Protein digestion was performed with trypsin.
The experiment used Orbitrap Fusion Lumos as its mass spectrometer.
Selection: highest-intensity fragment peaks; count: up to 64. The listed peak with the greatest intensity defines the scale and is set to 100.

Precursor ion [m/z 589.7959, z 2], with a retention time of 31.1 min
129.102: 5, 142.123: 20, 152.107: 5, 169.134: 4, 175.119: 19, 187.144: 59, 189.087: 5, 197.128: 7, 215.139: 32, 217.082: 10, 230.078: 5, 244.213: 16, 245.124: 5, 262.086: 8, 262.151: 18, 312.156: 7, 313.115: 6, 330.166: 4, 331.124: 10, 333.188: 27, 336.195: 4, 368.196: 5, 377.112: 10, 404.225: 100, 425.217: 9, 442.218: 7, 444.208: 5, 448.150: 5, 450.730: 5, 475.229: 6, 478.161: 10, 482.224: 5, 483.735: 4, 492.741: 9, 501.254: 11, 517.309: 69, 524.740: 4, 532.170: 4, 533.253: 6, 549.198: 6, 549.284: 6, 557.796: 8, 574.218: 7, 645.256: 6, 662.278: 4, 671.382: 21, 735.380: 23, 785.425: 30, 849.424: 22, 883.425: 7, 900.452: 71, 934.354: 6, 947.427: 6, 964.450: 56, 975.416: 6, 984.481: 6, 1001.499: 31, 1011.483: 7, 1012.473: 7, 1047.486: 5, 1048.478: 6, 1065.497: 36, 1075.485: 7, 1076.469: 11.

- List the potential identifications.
  * ITDNM(+15.99)AIAASR [almost certain, 99%]

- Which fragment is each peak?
  y1 at 175.119, a2 at 187.144, int(TD-CO) at 189.087, b2-H2O at 197.128, b2 at 215.139, int(TD) at 217.082, int(DN) at 230.078, y2-NH3 at 245.124, int(NM(+15.99)) at 262.086, y2 at 262.151, b3-H2O at 312.156, int(TDN-H2O) at 313.115, b3 at 330.166, int(TDN) at 331.124, y3 at 333.188, y7-CH4SO 2+ at 336.195, y7 2+ at 368.196, int(DNM(+15.99)) at 377.112, y4 at 404.225, y8 2+ at 425.217, b4 at 444.208, int(DNM(+15.99)A) at 448.150, int(TDNM(+15.99)) at 478.161, y10-CH4SO 2+ at 501.254, y5 at 517.309, y10-NH3 2+ at 524.740, y10 2+ at 533.253, precursor-CH4SO 2+ at 557.796, b5-NH3 at 574.218, b6-NH3 at 645.256, b6 at 662.278, y7-CH4SO at 671.382, y7 at 735.380, y8-CH4SO at 785.425, y8 at 849.424, y9-CH4SO at 900.452, y9-NH3 at 947.427, y9 at 964.450, y10-CH4SO at 1001.499, y10-H2O at 1047.486, y10-NH3 at 1048.478, y10 at 1065.497

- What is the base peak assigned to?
  That's y4 at m/z 404.225, in other words the last 4 residues (AASR), charge 1+.

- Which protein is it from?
  Malic enzyme, putative (EHI_044970, A0A8U0WNY6), residues 378 to 388; number of other genes with the same peptide: 1.